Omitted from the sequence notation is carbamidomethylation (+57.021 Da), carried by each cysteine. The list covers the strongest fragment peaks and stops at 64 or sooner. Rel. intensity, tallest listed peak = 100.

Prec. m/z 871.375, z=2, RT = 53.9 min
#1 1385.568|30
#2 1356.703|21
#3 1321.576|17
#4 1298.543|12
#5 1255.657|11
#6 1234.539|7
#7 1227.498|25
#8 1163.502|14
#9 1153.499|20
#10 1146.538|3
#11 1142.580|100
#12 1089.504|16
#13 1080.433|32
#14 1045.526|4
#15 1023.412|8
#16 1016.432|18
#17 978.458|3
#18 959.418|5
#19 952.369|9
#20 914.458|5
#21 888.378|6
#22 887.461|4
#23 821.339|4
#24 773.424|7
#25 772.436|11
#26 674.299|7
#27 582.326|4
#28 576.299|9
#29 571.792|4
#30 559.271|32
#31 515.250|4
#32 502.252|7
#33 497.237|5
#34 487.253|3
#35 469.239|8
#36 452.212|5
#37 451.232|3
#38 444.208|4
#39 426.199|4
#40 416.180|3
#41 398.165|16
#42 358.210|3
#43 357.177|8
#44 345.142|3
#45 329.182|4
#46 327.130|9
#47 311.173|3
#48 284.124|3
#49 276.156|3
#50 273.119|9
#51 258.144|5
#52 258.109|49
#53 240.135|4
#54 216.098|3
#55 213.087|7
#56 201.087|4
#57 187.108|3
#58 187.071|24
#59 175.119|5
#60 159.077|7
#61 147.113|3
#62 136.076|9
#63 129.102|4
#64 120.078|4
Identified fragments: y1-H2O = 129.102 | y1 = 147.113 | a2 = 159.077 | b2 = 187.071 | int(VS) = 187.108 | b3 = 258.109 | y2-H2O = 258.144 | y2 = 276.156 | int(GPE) = 284.124 | a4 = 329.182 | b4 = 357.177 | b5-H2O = 426.199 | b5 = 444.208 | a6 = 487.253 | b6-H2O = 497.237 | y4 = 502.252 | b6 = 515.250 | y5 = 559.271 | y6 = 674.299 | y7 = 821.339 | y8-CH4SO = 888.378 | y8 = 952.369 | y9-CH4SO = 959.418 | y10-CH4SO = 1016.432 | y9 = 1023.412 | y10 = 1080.433 | y11-CH4SO = 1163.502 | y11 = 1227.498 | y12-CH4SO = 1234.539 | y12 = 1298.543 | y13-CH4SO = 1321.576 | y13 = 1385.568
Interpretation: DAAVSAFGAMM(ox)DGPEEK
Conf.: 90%
Runners-up: DAAVSAFGAM(ox)MDGPEEK (10%)
PTMs: oxidation on M11
Chemical formula: C72H112N18O28S2
Calculated mass: 1740.7335 Da
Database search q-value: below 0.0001
Protein: Importin-95 (SMACR_05454, A0A8S8ZI08)

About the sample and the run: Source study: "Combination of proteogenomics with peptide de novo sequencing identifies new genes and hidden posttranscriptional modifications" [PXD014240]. The biological material was derived from Sordaria macrospora. Recorded for this sample: strain: R19027 (wild type); genotype: wild type; genome: PRJNA391581; material: mycelium; time: 7 days; medium: BMM liquid medium; method: trypsin digestion, pH 8. Protease: trypsin.